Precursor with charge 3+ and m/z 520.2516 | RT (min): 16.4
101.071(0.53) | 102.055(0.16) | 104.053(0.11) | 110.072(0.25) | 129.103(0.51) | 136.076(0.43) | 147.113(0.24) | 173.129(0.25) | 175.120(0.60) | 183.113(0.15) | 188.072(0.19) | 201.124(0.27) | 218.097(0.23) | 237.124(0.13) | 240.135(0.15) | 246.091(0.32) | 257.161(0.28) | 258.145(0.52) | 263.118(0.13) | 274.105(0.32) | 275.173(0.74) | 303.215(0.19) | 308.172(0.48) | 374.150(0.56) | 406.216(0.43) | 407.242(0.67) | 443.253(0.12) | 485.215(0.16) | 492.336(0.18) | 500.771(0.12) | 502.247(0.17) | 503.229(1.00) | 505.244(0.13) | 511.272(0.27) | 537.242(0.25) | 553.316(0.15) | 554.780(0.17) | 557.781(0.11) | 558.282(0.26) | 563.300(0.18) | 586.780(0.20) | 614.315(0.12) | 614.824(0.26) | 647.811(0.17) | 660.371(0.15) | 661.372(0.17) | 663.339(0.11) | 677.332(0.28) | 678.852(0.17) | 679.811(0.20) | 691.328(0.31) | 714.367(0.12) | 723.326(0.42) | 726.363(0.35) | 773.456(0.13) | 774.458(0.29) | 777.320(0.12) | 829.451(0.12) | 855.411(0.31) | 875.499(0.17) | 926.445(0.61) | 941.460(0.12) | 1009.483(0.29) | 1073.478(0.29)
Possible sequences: {"ISGEVM[Oxidation]AEYMEKR": "99%"}
Modifications: oxidation on M6
Formula: C65H107N17O23S2
Share of listed intensity explained: 40%
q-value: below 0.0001
Observed mass: 1557.733 Da
Residues the ladder does not order: M10-E11
Marked peaks:
101.071(0.53) unassigned | 102.055(0.16) imm. E | 104.053(0.11) imm. M | 110.072(0.25) unassigned | 129.103(0.51) unassigned | 136.076(0.43) imm. Y | 147.113(0.24) unassigned | 173.129(0.25) a(2) | 175.120(0.60) y(1) | 183.113(0.15) b(2)-H2O | 188.072(0.19) unassigned | 201.124(0.27) b(2) | 218.097(0.23) unassigned | 237.124(0.13) unassigned | 240.135(0.15) b(3)-H2O | 246.091(0.32) unassigned | 257.161(0.28) unassigned | 258.145(0.52) b(3) | 263.118(0.13) unassigned | 274.105(0.32) int(SGE) | 275.173(0.74) unassigned | 303.215(0.19) y(2) | 308.172(0.48) unassigned | 374.150(0.56) unassigned | 406.216(0.43) unassigned | 407.242(0.67) unassigned | 443.253(0.12) unassigned | 485.215(0.16) unassigned | 492.336(0.18) unassigned | 500.771(0.12) unassigned | 502.247(0.17) unassigned | 503.229(1.00) unassigned | 505.244(0.13) y(8)-CH4SO^2 | 511.272(0.27) unassigned | 537.242(0.25) y(8)^2 | 553.316(0.15) unassigned | 554.780(0.17) y(9)-CH4SO^2 | 557.781(0.11) unassigned | 558.282(0.26) unassigned | 563.300(0.18) y(4) | 586.780(0.20) y(9)^2 | 614.315(0.12) unassigned | 614.824(0.26) unassigned | 647.811(0.17) y(11)-CH4SO^2 | 660.371(0.15) unassigned | 661.372(0.17) unassigned | 663.339(0.11) unassigned | 677.332(0.28) unassigned | 678.852(0.17) unassigned | 679.811(0.20) y(11)^2 | 691.328(0.31) y(12)-CH4SO^2 | 714.367(0.12) unassigned | 723.326(0.42) y(12)^2 | 726.363(0.35) y(5) | 773.456(0.13) unassigned | 774.458(0.29) unassigned | 777.320(0.12) unassigned | 829.451(0.12) unassigned | 855.411(0.31) y(6) | 875.499(0.17) unassigned | 926.445(0.61) y(7) | 941.460(0.12) unassigned | 1009.483(0.29) y(8)-CH4SO | 1073.478(0.29) y(8)

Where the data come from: Organisms in this study: Nitratidesulfovibrio vulgaris str. Hildenborough and Methanococcus maripaludis S2. Cleaved with trypsin. Fragment spectra were generated by HCD and measured on Orbitrap Exploris 480.